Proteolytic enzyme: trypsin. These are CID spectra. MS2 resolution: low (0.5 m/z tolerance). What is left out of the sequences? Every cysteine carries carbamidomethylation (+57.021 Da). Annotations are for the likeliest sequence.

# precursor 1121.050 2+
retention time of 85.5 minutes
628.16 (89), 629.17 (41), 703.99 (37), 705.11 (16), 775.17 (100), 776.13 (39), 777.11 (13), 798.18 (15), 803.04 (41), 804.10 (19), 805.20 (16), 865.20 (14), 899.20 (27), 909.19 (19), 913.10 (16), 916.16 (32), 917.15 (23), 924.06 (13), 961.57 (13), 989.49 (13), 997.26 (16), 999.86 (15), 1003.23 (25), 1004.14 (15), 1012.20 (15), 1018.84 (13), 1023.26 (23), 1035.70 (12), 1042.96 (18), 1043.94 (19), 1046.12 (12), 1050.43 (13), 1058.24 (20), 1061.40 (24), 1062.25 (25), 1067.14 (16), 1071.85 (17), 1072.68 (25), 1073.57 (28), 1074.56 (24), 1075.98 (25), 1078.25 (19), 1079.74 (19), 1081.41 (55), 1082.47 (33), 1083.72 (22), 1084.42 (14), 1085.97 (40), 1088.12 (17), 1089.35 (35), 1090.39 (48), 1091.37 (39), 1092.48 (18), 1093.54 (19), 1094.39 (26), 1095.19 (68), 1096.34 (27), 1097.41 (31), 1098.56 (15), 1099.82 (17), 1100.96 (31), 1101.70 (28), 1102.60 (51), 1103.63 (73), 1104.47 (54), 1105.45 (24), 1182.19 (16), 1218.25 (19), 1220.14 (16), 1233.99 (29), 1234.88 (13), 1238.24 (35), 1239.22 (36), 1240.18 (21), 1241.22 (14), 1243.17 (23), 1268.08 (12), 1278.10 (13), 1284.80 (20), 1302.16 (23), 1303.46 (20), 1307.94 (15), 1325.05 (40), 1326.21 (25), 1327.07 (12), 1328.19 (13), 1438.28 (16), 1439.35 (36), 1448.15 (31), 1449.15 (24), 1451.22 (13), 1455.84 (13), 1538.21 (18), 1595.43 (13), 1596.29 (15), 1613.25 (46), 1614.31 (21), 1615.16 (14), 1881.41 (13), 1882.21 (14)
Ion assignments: nothing assigned
Potential peptides: not identified